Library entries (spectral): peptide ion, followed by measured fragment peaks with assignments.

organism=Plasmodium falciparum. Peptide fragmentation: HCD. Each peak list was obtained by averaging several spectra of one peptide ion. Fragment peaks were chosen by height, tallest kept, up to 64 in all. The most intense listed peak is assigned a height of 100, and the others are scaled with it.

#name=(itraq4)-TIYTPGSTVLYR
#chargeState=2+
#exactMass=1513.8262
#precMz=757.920
# Product m/z,rel_int,Annotation
110.07,4,
129.07,2,
130.06,3,
136.08,10,immonium Y
145.11,16,tag ion
155.08,3,internal PG
173.53,3,
175.12,3,y1
206.09,3,
218.16,23,a1
224.10,4,
228.15,3,
246.16,16,b1
291.21,24,
307.14,3,
315.21,2,
331.25,3,a2
338.18,4,y2
342.23,9,
348.24,7,
359.24,15,b2
362.25,4,
370.22,15,
388.27,3,
401.27,2,
402.25,3,
404.30,5,
425.87,3,
425.92,2,
451.27,3,y3
494.31,28,a3
518.34,4,
522.30,35,b3
565.79,5,
579.32,14,
585.34,3,
586.58,2,
587.32,3,
595.36,6,a4
605.34,58,b4-H2O
608.32,6,
620.30,3,
623.35,15,b4
651.38,3,y5
659.36,3,
714.41,3,
735.91,4,
736.41,5,
738.42,4,y6
739.48,28,
740.38,2,
748.91,10,parent-H2O^2
749.41,11,parent-H2O^2 13C
776.40,9,
785.45,3,
795.44,7,y7
875.47,4,y8-NH3
876.46,2,y8-NH3 13C
892.49,100,y8
949.51,6,
993.54,22,y9
1156.60,9,y10
1269.69,2,y11
1370.75,4,
//
Posterior probability: 0.99

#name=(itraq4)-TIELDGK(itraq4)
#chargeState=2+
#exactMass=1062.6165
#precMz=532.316
# Product m/z,rel_int,Annotation
136.08,3,
145.11,14,tag ion
158.09,3,
175.12,9,
218.16,9,a1
246.16,5,b1
272.14,5,
289.16,6,
291.21,34,y1
301.20,3,
346.23,4,
348.24,100,y2
359.24,3,b2
362.25,3,
380.23,7,
380.74,8,
388.27,4,
390.28,5,
402.25,4,
404.30,12,
420.26,3,
422.74,6,
426.22,15,
444.22,8,
446.24,3,y3-NH3
460.20,4,
460.29,3,a3
460.70,8,
463.26,22,y3
488.28,32,b3
503.37,4,
509.73,4,
509.82,3,
510.23,9,
510.32,9,
515.30,3,
522.31,5,
522.81,5,
523.22,3,
523.31,16,parent-H2O^2
557.23,3,
557.30,3,
560.39,4,
571.28,3,
576.35,29,y4
586.25,23,
588.25,4,
589.30,4,
601.37,8,b4
687.38,8,y5-H2O
705.39,22,y5
716.40,33,b5
733.32,16,
734.45,3,
781.39,3,
818.47,23,y6
821.49,4,
833.53,3,
863.36,4,
901.52,5,
918.53,3,
919.39,9,
919.52,42,
920.39,13,
//
Posterior probability: 0.99

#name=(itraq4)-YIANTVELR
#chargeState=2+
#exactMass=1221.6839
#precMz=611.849
# Product m/z,rel_int,Annotation
110.07,15,
129.10,4,
136.08,10,immonium Y
143.10,3,
145.11,34,tag ion
145.11,6,
158.09,6,y1-NH3
166.09,4,
175.11,5,
175.12,30,y1
215.14,4,
228.18,3,
230.20,3,
233.15,3,
258.19,6,
271.18,6,y2-NH3
272.16,4,
280.18,13,a1
287.14,3,internal ANT
288.20,46,y2
291.22,22,
298.18,4,
301.20,4,
308.17,41,b1
382.21,5,
393.26,4,a2
400.22,3,y3-NH3
404.30,6,
417.25,3,y3
421.26,14,b2
438.28,5,
456.76,4,
476.21,3,
485.32,5,
492.30,14,b3
509.32,4,
516.31,6,y4
557.34,5,
584.39,4,
602.33,4,
602.85,5,parent-H2O^2
603.34,13,parent-NH3^2
606.34,11,b4
617.36,8,y5
629.38,3,
663.36,3,
680.42,3,
689.38,7,b5-H2O
707.39,9,b5
731.40,24,y6
734.43,3,
753.34,5,
758.41,3,
785.42,3,y7-NH3
788.44,4,b6-H2O
802.44,58,y7
806.45,4,b6
838.48,4,
915.53,61,y8
935.50,8,b7
966.54,5,
1034.56,3,
1061.57,4,
1078.59,100,
//
Posterior probability: 0.99

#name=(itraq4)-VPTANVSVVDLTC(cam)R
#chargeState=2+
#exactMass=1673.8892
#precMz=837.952
# Product m/z,rel_int,Annotation
110.07,12,
129.10,4,
136.08,9,
143.10,3,
143.11,3,
145.11,100,tag ion
147.11,3,
171.11,8,internal PT-CO
175.12,13,y1
181.10,7,internal PT-H2O
183.15,3,
199.11,8,internal PT
211.14,3,
216.10,4,
216.18,39,a1
226.08,5,
228.14,3,
228.18,3,
232.14,4,
244.09,6,
244.18,34,b1
252.14,7,internal PTA-H2O
260.11,6,
270.15,5,internal PTA
291.22,21,
318.12,6,y2-NH3
335.15,4,y2
367.16,3,
384.19,16,internal PTAN
388.27,5,
390.29,7,
402.25,3,
404.30,5,
419.17,4,y3-NH3
424.27,3,b3-H2O
436.20,5,y3
442.28,5,b3
455.26,5,
478.27,8,
483.26,9,internal PTANV
513.32,3,b4
549.28,57,y4
552.28,3,
570.29,3,internal PTANVS
573.30,11,
627.36,8,b5
647.28,3,y5-NH3
651.35,4,
664.31,8,y5
716.37,4,y13^2
726.43,4,b6
763.38,10,y6
862.45,7,y7
949.48,29,y8
1048.55,9,y9
1145.57,3,y10-NH3
1162.59,12,y10
1233.63,10,y11
1334.68,6,y12
1387.71,4,
1413.72,4,y13-H2O
1414.71,5,y13-NH3
1431.73,60,y13
1530.80,10,
//
Posterior probability: 0.99

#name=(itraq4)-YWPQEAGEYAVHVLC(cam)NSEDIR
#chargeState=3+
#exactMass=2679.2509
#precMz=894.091
# Product m/z,rel_int,Annotation
110.07,38,immonium H
129.10,6,
130.07,4,
136.08,35,immonium Y
145.11,26,tag ion
158.09,5,y1-NH3
159.09,7,immonium W
170.06,4,
175.12,28,y1
183.15,4,
187.07,6,internal GE
201.12,4,
209.14,11,internal VH-CO
211.14,4,
212.10,6,
226.12,17,internal PQ
228.13,4,
237.13,13,internal VH
258.11,7,internal QE
271.18,8,y2-NH3
280.18,8,a1
288.20,100,y2
291.22,22,
308.17,32,b1
329.15,4,internal QEA
332.21,5,
355.16,14,internal PQE
369.14,4,
403.23,5,y3
404.30,4,
424.71,4,
426.20,8,internal PQEA
466.26,4,a2
488.74,4,
494.25,19,b2
553.26,4,
584.27,4,
612.26,11,internal PQEAGE
619.30,5,y5
621.80,15,y10^2
634.79,4,
719.36,7,b4
733.35,7,y6
775.32,4,
788.37,11,b12^2
837.91,5,b13^2
846.36,5,
848.41,10,b5
917.44,4,
919.44,8,b6
945.43,4,
955.39,6,
976.47,5,b7
1006.46,42,y8
1082.49,5,
1094.01,13,y19^2
1105.52,34,
1181.56,4,
1242.59,18,y10
1268.57,5,b9
1339.61,6,b10
1341.65,6,y11
1412.70,4,y12
1438.68,5,b11
//
Posterior probability: 0.99